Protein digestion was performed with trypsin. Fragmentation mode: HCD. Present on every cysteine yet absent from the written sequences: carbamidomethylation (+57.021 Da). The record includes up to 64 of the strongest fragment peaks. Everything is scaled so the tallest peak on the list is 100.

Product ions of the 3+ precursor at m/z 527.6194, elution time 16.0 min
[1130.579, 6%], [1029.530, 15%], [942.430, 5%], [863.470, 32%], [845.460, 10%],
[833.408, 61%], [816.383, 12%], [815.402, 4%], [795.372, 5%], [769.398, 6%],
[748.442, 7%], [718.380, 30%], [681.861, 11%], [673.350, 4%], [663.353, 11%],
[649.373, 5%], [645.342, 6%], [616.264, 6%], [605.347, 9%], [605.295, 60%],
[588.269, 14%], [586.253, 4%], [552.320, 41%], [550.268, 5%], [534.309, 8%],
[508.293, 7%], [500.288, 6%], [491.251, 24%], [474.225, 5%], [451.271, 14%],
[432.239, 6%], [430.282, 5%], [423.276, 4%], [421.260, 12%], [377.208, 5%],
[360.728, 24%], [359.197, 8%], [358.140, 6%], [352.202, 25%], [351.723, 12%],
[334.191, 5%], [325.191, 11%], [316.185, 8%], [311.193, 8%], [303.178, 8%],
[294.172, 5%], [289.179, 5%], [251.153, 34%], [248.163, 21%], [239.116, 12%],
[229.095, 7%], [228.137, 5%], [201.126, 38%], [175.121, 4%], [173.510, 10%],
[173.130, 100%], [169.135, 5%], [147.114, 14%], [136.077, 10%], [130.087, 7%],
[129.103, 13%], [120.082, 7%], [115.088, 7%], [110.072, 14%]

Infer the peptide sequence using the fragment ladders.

Precursor at m/z 527.6194 and 3+, hence neutral mass 1579.836 Da.

From the C-terminus, the y series, with water plus one proton (19.018) as its origin:
y1 147.114: +128.096 = K
y2 248.163: +101.049 = T
y3 377.208: +129.045 = E
y4 491.251: +114.043 = N
y5 605.295: +114.044 = N
y6 718.380: +113.085 = L/I
y7 833.408: +115.028 = D
y9 1029.530: +196.122 = a gap, perhaps P + V
y10 1130.579: +101.049 = T
The last y ion falls 450.26 short of MH+, which corresponds to unidentified residues

Take a proton (1.007) as the start and read the b series from the N-terminus:
b2 201.126: +200.119 = a gap, perhaps L/I + S, or T + V
b4 451.271: +250.145 = a gap, perhaps H + L/I
b5 552.320: +101.049 = T
b6 649.373: +97.053 = P
b7 748.442: +99.069 = V
b8 863.470: +115.028 = D

These singly charged ions give only part of the sequence: <200.119><250.145>TPVDLNNETK. I and L are not distinguished.

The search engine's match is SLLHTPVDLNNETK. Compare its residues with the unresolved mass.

Gap 200.119 -> SL (200.116)
Gap 250.145 -> LH (250.143)
Whole peptide: calculated 1579.821 Da, measured 1579.836.

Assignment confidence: 99%
Peak labels:
173.130  a2
833.408  y7
605.295  y5
552.320  b5
201.126  b2
251.153  int(LH)
863.470  b8
718.380  y6
352.202  int(LHT)
491.251  y4
248.163  y2
1029.530  y9
588.269  y5-NH3
451.271  b4
110.072  imm H
147.114  y1
129.103  y1-H2O
816.383  y7-NH3
239.116  int(HT)
681.861  y12-H2O^2+
325.191  b6^2+
845.460  b8-H2O
534.309  b5-H2O
359.197  y3-H2O
316.185  b6-H2O^2+
130.087  y1-NH3
229.095  int(NN)
748.442  b7
1130.579  y10
358.140  int(NNE)
432.239  b8^2+
377.208  y3
649.373  b6
474.225  y4-NH3
228.137  int(LN)
334.191  int(LHT-H2O)
815.402  y7-H2O
423.276  a4